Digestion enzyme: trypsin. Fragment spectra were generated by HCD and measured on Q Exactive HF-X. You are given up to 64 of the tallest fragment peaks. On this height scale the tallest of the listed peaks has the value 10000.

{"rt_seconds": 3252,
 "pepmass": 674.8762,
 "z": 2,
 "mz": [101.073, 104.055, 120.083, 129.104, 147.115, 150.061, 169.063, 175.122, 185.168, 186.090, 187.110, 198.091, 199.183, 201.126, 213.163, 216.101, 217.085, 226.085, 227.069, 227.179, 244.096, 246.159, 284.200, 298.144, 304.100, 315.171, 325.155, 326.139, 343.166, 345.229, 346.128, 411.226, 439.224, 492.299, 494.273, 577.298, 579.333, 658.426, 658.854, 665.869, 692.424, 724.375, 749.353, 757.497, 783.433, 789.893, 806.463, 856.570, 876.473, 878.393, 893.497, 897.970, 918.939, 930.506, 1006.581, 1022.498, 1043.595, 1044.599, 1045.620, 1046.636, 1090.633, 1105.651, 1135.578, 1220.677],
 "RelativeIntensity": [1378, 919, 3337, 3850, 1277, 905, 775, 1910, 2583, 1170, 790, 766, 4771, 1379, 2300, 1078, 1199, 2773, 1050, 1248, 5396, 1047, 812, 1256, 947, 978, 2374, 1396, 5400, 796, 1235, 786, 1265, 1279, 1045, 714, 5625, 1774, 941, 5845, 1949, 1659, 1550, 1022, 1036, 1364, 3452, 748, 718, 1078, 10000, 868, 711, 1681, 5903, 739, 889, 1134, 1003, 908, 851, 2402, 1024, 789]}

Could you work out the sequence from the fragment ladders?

Precursor at m/z 674.8762 and 2+, hence neutral mass 1347.738 Da.

Stepping through the y ions from the C-terminus, beginning from water plus a proton (19.018):
y1 175.122: +156.104 = R
y2 246.159: +71.037 = A
y3 345.229: +99.070 = V
y4 492.299: +147.070 = F
y5 579.333: +87.034 = S
y6 692.424: +113.091 = L/I
y7 806.463: +114.039 = N
y8 893.497: +87.034 = S
y9 1006.581: +113.084 = L/I
y10 1105.651: +99.070 = V
y11 1220.677: +115.026 = D
Intact peptide (MH+) less the final y ion: 128.07 = Q

Reading the b ions from the N-terminus, with a proton (1.007) as the start:
b2 244.096: +243.089 = a gap that may be D + Q, or E + N, or G + W (this step gives no order)
b3 343.166: +99.070 = V

The peptide matched here is QDVLSNISFVAR; its mass is calculated as 1347.715 Da. The steps do not tell L from I, so the letters chosen there are not shown by the ladders.

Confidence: 0.99
Peak labels: a_1 (101.073) | immonium F (120.083) | y_1 (175.122) | int VL-CO (185.168) | int LS (201.126) | int VL (213.163) | a_2 (216.101) | b_2-H2O (226.085) | b_2-NH3 (227.069) | b_2 (244.096) | y_2 (246.159) | a_3 (315.171) | b_3-H2O (325.155) | b_3-NH3 (326.139) | b_3 (343.166) | y_3 (345.229) | b_4-NH3 (439.224) | y_4 (492.299) | y_5 (579.333) | parent-H2O^2+ (665.869) | y_6 (692.424) | y_7 (806.463) | y_8-NH3 (876.473) | y_8 (893.497) | y_9 (1006.581) | y_10 (1105.651) | y_11 (1220.677)